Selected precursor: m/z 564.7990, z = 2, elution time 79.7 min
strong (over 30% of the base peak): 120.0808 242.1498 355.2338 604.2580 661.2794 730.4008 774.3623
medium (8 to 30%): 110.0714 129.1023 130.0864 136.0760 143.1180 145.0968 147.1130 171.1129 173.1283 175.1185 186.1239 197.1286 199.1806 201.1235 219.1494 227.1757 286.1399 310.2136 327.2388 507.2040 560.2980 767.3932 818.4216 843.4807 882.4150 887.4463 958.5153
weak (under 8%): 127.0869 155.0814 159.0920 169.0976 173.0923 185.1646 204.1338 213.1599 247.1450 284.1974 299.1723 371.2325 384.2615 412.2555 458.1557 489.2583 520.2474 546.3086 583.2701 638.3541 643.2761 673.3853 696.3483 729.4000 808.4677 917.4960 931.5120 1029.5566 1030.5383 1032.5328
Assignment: GALLLGPPGC[Methylthio]GK
How sure: very high
PTMs: methylthio (MMTS) blocking on C10
Molecular formula: C49H85N13O13S2
Error: +0.3 ppm
Bonds covered: 7 of 11
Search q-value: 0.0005
Source protein: Mitochondrial inner membrane m-AAA protease component paraplegin (Spg7, Q7TT47)
Organism: Rattus norvegicus
Order not fixed by the main ion series: G1-L3, P8-C10
Identified fragments: y1 (147.11); y2 (204.13); y5 (507.20); y6 (604.26); y7 (661.28); y8 (774.36); y9 (887.45); b3 (242.15); b4 (355.23); y1-H2O (129.10); y1-NH3 (130.09); y2-H2O (186.12); a4 (327.24); LLG internal (284.20); PPGC[Methylthio]G internal (458.16)

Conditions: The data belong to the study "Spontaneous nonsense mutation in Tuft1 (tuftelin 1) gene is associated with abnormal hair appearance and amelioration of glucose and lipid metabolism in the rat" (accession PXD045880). The biological source of the sample is Rattus norvegicus. Liver powder solubilised in 1% SDS, reduced with TCEP, alkylated with MMTS, SP4 cleanup, Lys-C/trypsin digestion, C18 desalting; 50 cm C18 nanoLC, 120 min gradient, Orbitrap Exploris 480 DDA with FAIMS (-40/-60 V). The sample: strain: BXH6 recombinant inbred; material: liver; genotype: wild type. The peptides result from digestion with trypsin. The measurements used Orbitrap Exploris 480 as the mass spectrometer and HCD for fragmentation.